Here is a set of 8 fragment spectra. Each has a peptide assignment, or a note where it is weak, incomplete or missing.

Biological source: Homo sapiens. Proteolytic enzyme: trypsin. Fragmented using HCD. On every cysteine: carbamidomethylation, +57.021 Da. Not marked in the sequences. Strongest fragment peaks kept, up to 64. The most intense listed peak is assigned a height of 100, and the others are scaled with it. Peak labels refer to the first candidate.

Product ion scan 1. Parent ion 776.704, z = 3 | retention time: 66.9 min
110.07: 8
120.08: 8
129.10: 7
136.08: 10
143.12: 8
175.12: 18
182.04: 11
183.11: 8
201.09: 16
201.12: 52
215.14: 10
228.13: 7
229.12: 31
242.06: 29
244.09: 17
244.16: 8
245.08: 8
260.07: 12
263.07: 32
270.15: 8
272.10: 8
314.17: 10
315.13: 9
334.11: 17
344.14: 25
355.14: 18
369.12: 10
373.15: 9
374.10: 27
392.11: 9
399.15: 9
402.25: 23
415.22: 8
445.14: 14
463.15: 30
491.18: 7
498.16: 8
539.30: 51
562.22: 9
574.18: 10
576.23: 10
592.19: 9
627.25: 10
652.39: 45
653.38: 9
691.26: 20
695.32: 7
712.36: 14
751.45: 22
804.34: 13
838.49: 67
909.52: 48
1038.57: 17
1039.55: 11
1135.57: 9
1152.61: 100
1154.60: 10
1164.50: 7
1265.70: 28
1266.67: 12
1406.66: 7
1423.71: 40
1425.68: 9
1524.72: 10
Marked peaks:
175.12,y1 +R
402.25,y3 +NL
539.30,y4 +H
270.15,y4++
652.39,y5 +L
751.45,y6 +V
838.49,y7 +S
909.52,y8 +A
1038.57,y9 +E
1152.61,y10 +N
1265.70,y11 +L
314.17,int AEL
315.13,int NEA
415.22,int AELT
110.07,H immonium
Possible sequences:
1. [Acetyl]-AEDMAELTCLNEASVLHNLR: 99%

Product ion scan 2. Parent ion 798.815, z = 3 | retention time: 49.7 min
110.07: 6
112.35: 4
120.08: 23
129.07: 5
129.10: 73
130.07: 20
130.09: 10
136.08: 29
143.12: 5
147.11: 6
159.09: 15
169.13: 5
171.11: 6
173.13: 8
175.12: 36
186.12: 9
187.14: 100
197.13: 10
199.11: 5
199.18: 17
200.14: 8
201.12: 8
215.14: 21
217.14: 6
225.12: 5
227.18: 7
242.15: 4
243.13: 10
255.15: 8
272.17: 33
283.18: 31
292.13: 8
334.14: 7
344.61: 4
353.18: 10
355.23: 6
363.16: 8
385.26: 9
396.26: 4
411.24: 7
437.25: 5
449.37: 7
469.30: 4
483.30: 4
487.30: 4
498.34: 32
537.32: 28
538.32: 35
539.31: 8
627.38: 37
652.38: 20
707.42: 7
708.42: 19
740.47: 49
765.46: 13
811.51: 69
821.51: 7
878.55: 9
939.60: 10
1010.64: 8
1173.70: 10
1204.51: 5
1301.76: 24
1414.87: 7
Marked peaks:
175.12,y1 +R
272.17,y2 +P
385.26,y3 +I
498.34,y4 +I
627.38,y5 +E
740.47,y6 +L
811.51,y7 +A
939.60,y8 +K
1010.64,y9 +A
1173.70,y10 +Y
1301.76,y12 +GA
215.14,b2 +TI
255.15,y2-NH3
197.13,b2-H2O
187.14,a2
129.07,int GA
143.12,int IG-CO
171.11,int IG
186.12,int GK
199.18,int LL-CO
200.14,int AK
225.12,int LE-H2O
227.18,int LL
242.15,int QL
243.13,int LE
283.18,int PGK
292.13,int GAY
355.23,int QLL
396.26,int IPGK
411.24,int PGKQ
469.30,int LEII
483.30,int QQLL
652.38,int PGKQQL
136.08,Y immonium
Possible sequences:
1. TIPGKQQLLIGAYAKALEIIPR selected as M+1: 90%

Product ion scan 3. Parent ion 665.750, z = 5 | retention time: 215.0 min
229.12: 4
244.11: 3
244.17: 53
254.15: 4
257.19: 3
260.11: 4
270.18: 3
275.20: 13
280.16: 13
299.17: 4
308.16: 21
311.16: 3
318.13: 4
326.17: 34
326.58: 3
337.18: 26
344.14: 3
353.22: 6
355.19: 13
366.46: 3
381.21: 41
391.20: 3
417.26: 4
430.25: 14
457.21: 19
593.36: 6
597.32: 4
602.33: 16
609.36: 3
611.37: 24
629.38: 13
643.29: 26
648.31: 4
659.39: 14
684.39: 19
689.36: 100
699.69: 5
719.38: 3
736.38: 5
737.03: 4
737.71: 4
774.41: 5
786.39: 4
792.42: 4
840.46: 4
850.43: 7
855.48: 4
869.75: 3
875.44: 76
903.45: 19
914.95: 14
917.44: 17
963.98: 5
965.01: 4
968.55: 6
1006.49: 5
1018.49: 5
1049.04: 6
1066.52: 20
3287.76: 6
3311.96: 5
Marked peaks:
417.26,y3 +NKR
659.39,y5 +EI
774.41,y6 +D
903.45,y7 +E
1066.52,y8 +Y
792.42,y12++
963.98,y15++ +VED
1049.04,y17++ +GL
699.69,y17+++
684.39,b6
968.55,b9 +LGN
Possible sequences:
1. LKLEAELGNMQGLVEDFKNKYEDEINKR selected as M+1: 90%

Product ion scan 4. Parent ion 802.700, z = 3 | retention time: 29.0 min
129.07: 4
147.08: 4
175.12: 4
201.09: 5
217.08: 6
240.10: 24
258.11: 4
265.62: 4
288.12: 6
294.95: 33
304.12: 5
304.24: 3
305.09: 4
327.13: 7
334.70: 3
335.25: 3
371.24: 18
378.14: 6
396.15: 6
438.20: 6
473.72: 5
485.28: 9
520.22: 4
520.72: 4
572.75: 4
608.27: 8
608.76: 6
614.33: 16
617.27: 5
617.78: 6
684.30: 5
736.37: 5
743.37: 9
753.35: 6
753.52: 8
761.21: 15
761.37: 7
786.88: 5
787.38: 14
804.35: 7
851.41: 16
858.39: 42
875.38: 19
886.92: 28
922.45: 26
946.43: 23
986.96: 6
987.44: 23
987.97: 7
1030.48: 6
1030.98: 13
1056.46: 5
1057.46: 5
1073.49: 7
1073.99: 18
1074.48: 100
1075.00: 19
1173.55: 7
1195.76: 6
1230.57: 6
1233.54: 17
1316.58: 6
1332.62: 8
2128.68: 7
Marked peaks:
175.12,y1 +R
371.24,y3 +PV
485.28,y4 +N
614.33,y5 +E
743.37,y6 +E
858.39,y7 +N[Deamidated]
987.44,y8 +E
1074.48,y9 +S
1173.55,y10 +V
1230.57,y11 +G
804.35,b7
875.38,b8 +A
438.20,b8++
946.43,b9 +A
473.72,b9++
1233.54,b12 +ETG
617.27,b12++
1332.62,b13 +V
1056.46,y9-H2O
1057.46,b10-H2O
608.27,b12-H2O++
608.76,b12-NH3++
201.09,int EA
217.08,int SE
240.10,int EQ-H2O
258.11,int EQ
288.12,int SEA
304.12,int SSE
617.78,b12++ isotope
Possible sequences:
1. SREQSSEAAETGVSEN[Deamidated]EENPVR: 90%

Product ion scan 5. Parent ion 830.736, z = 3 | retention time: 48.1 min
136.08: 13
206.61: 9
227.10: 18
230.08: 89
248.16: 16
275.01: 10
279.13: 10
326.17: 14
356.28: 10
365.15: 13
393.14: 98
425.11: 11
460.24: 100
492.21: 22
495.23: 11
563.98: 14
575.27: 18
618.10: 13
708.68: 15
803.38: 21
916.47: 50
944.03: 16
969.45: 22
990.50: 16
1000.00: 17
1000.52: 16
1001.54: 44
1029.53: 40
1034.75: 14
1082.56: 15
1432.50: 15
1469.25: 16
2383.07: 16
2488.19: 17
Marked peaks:
248.16,y2 +TK
460.24,y4 +PD
575.27,y5 +D
803.38,y7 +EV
916.47,y8 +I
230.08,b2 +DN
393.14,b3 +Y
492.21,b4 +V
279.13,y5-H2O++
990.50,y18-H2O++
365.15,a3
227.10,int PE
326.17,int VPE
136.08,Y immonium
Possible sequences:
1. DNYVPEVSALDQEIIEVDPDTK selected as M+1: 90%

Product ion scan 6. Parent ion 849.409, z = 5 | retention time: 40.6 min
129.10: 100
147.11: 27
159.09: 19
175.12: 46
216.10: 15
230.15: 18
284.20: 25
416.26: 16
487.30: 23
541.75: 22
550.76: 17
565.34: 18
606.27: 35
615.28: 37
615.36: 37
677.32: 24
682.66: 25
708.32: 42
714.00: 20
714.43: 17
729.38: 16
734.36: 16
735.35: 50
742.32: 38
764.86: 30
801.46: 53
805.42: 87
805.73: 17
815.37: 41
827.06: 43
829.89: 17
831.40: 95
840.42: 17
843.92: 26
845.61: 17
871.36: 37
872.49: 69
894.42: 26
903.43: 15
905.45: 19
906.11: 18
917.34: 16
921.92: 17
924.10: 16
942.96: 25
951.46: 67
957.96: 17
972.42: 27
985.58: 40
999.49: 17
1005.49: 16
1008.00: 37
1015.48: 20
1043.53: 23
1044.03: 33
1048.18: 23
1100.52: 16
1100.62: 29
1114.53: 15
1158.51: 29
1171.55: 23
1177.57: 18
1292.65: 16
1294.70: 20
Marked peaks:
175.12,y1 +R
416.26,y3 +LQ
487.30,y4 +A
615.36,y5 +Q
714.43,y6 +V
801.46,y7 +S
872.49,y8 +A
985.58,y9 +L
1100.62,y10 +D
1294.70,y12 +GH
729.38,y13++ +Y
843.92,y15++ +DN
894.42,y16++ +T
951.46,y17++ +N
1008.00,y18++ +L
1043.53,y19++ +A
1005.49,y26+++
742.32,b6
871.36,b7 +E
972.42,b8 +T
1100.52,b9 +K
550.76,b9++
615.28,b10++ +E
708.32,b11++ +W
764.86,b12++ +I
957.96,b15++ +EEK
1015.48,b16++ +N[Deamidated]
677.32,b16+++
1171.55,b19++ +QAL
942.96,y17-NH3++
999.49,y18-NH3++
541.75,b9-H2O++
606.27,b10-H2O++
216.10,int NT
230.15,int TK
159.09,W immonium
1044.03,y19++ isotope
Possible sequences:
1. FHRDADETKEWIEEKN[Deamidated]QALNTDNYGHDLASVQALQR: 55%
2. FHRDADETKEWIEEKNQALNTDNYGHDLASVQALQR selected as M+1: 35%
3. FHRDADETKEWIEEKNQ[Deamidated]ALNTDNYGHDLASVQALQR: 5%

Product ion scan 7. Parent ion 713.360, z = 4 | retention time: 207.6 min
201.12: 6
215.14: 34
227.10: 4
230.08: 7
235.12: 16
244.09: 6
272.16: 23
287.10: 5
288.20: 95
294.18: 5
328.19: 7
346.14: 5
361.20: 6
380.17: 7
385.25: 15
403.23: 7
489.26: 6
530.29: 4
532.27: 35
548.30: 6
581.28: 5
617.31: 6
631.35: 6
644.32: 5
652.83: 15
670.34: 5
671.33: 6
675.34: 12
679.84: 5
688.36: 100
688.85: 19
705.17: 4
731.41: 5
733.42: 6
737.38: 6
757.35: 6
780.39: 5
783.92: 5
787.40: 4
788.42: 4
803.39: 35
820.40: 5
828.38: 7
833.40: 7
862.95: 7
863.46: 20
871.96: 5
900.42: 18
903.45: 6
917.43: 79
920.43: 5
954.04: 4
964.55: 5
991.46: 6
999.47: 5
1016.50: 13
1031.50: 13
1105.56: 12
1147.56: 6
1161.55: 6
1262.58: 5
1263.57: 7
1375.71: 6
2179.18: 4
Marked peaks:
288.20,y2 +LR
403.23,y3 +D
532.27,y4 +E
631.35,y5 +V
688.36,y6 +G
803.39,y7 +D
917.43,y8 +N
1016.50,y9 +V
1147.56,y10 +M
1262.58,y11 +D
215.14,b2 +TL
272.16,b3 +G
385.25,b4 +L
548.30,b5 +Y
733.42,b7 +GK
617.31,b11++
652.83,b12++ +A
670.34,y6-H2O
671.33,y6-NH3
900.42,y8-NH3
999.47,y9-NH3
530.29,b5-H2O
644.32,b12-NH3++
679.84,b13-NH3++
230.08,int ND
244.09,int DQ
287.10,int NDG
328.19,int LVD
346.14,int VDM
1263.57,y11 isotope
Possible sequences:
1. TLGLYGKDQQEAALVDMVNDGVEDLR selected as M+1: 90%

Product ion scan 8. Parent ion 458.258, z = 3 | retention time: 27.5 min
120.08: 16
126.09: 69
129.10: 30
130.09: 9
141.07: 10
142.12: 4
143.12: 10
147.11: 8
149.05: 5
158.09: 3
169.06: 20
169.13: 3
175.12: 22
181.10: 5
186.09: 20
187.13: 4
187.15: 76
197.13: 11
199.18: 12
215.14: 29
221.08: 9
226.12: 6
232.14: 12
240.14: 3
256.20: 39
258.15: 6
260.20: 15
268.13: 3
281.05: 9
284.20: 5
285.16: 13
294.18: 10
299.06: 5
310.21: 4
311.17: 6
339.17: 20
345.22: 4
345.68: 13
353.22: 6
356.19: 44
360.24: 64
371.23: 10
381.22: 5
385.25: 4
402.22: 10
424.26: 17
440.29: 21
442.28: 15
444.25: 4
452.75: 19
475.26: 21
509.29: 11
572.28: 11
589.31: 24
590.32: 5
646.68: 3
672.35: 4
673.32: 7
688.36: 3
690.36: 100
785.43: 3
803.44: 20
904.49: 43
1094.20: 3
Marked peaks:
175.12,y1 +R
232.14,y2 +G
360.24,y3 +K
475.26,y4 +D
589.31,y5 +N
690.36,y6 +T
345.68,y6++
803.44,y7 +I
402.22,y7++
904.49,y8 +T
452.75,y8++
509.29,y9++ +I
356.19,b3 +[Acetyl]-ANK
158.09,y1-NH3
572.28,y5-NH3
672.35,y6-H2O
785.43,y7-H2O
339.17,b3-NH3
187.15,int IT-CO
197.13,int IT-H2O
215.14,int IT
Possible sequences:
1. [Acetyl]-ANKITITNDKGR: 75%
2. ANK[Acetyl]ITITNDKGR: 25%
Positional isomers that this scan does not fully resolve.